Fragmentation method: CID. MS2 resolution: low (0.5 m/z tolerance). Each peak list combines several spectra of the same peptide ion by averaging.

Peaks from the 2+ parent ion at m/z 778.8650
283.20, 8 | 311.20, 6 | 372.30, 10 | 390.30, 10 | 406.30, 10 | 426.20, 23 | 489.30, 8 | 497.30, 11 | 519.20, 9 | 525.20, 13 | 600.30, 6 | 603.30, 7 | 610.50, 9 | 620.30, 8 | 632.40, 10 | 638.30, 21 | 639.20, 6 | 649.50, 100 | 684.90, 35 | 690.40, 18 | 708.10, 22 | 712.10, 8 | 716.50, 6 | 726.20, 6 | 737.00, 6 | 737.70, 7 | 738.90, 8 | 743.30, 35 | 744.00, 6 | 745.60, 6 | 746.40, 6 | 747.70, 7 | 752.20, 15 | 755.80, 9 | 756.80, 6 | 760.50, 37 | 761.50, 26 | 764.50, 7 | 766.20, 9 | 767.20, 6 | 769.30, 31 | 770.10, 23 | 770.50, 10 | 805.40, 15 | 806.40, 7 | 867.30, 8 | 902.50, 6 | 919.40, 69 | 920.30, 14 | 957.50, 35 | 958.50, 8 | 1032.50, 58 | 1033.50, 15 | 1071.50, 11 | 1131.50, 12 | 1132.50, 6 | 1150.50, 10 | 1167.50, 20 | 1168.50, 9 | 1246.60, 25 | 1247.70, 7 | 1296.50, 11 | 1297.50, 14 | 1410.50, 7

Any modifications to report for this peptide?
No reportable modification.

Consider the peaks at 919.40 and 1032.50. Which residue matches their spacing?
The difference is 113.10, which corresponds to leucine or isoleucine (L/I), residue mass 113.08.

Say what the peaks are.
390.30 [y3] | 489.30 [y4] | 603.30 [y5] | 690.40 [y6] | 805.40 [y7] | 919.40 [y8] | 1032.50 [y9] | 1131.50 [y10] | 1246.60 [y11] | 311.20 [b2] | 426.20 [b3] | 525.20 [b4] | 638.30 [b5] | 867.30 [b7] | 1167.50 [b10] | 1296.50 [b11] | 1410.50 [b12] | 902.50 [y8-NH3] | 620.30 [b5-H2O] | 1150.50 [b10-NH3] | 283.20 [a2] | 497.30 [a4] | 639.20 [b5 13C] | 806.40 [y7 13C] | 920.30 [y8 13C] | 1033.50 [y9 13C] | 1132.50 [y10 13C] | 1168.50 [b10 13C] | 1247.70 [y11 13C]

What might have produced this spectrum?
YFDVINDSNVENK
Confidence: 99%
Also possible: none

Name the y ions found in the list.
y3, y4, y5, y6, y7, y8, y9, y10 and y11.

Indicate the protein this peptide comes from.
Uncharacterized protein P4H10.18c (SPBP4H10.18c, Q9P7D1), residues 174 to 186.